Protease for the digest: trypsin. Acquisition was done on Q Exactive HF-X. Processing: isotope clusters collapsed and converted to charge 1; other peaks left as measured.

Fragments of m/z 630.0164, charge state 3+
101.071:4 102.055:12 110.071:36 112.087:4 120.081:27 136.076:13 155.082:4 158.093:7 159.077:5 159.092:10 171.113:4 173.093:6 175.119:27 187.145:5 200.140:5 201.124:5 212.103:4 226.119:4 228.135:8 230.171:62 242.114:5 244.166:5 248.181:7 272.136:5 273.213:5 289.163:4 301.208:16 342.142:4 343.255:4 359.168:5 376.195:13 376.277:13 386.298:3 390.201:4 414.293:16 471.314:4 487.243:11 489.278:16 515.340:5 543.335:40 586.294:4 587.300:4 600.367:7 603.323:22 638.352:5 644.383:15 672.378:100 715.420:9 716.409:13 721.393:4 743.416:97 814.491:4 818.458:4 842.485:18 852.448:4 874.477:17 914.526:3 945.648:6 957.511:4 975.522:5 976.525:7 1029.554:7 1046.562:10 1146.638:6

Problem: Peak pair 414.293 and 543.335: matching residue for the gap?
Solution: The residue matching the gap of 129.042 is glutamate (E), residue mass 129.043.

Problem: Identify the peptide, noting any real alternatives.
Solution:
* (+229.16)-ALEEAVATGTLNLSNR	0.99

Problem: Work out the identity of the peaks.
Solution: b4 at 672.378, b5 at 743.416, whole tag at 230.171, b3 at 543.335, y1 at 175.119, y5 at 603.323, b6 at 842.485, y8 at 874.477, b2 at 414.293, y4 at 489.278, b1 at 301.208, a4 at 644.383, y6 at 716.409, y3 at 376.195, E immonium at 102.055, y10 at 1046.562, a5 at 715.420, int. LN at 228.135, y1-NH3 at 158.093, int. AT at 173.093, int. TG at 159.077, y2-NH3 at 272.136, a3 at 515.340, int. LN-CO at 200.140, int. LS at 201.124, a1 at 273.213, y9 at 975.522, y3-NH3 at 359.168, R-NH3 immonium at 112.087, y9-H2O at 957.511, int. AV at 171.113, y2 at 289.163, int. AT-H2O at 155.082, y5-NH3 at 586.294, a6 at 814.491, a2 at 386.298

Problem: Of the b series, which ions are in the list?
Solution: b1, b2, b3, b4, b5 and b6.

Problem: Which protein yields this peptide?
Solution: Leucine-rich repeat and calponin homology domain-containing protein 4 (LRCH4, O75427), residues 37 to 52.